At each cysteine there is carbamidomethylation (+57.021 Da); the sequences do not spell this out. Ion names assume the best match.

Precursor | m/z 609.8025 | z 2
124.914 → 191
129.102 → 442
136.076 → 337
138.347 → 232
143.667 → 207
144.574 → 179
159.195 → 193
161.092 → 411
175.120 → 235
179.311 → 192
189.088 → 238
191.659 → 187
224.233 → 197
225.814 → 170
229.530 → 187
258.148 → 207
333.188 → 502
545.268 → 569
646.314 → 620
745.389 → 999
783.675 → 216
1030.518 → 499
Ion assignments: 175.120 (y(1)), 333.188 (y(3)), 545.268 (y(5)), 646.314 (y(6)), 745.389 (y(7)), 1030.518 (y(10)), 189.088 (b(2)), 161.092 (a(2))
First choice: TSDGIVTPDGTR, 99%
PTMs: none
Molecular formula: C49H83N15O21
Mass error: +1.4 ppm
Explained intensity: 57%
Bonds covered: 6 of 11
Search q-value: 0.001
Protein: Glucan endo-1,3-beta-glucosidase, acidic-like (OLEA9_A106246, A0A8S0UQC7)
Species: Olea europaea
Measured neutral mass: 1217.590 Da
Cleavage: one end was not made by the enzyme
Order not shown by the fragments: T1-S2, D3-I5, P8-D9, G10-T11

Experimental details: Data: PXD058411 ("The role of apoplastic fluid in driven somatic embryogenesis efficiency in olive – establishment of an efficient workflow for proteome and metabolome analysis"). Origin (species): Olea europaea subsp. europaea. Conditioned medium centrifuged, filtered (0.45/0.22 µm), lyophilized, TCA/acetone precipitated (or loaded directly), S-Trap trypsin digestion, C18 StageTip cleanup; nanoLC on 50 cm C18, 90 min gradient, Orbitrap Exploris 240 positive DDA top20 HCD. Conditions of this sample: strain: cultivar Galega vulgar, embryogenic line; material: conditioned culture medium (secretome). The digesting enzyme was trypsin. Spectra from Orbitrap Exploris 240.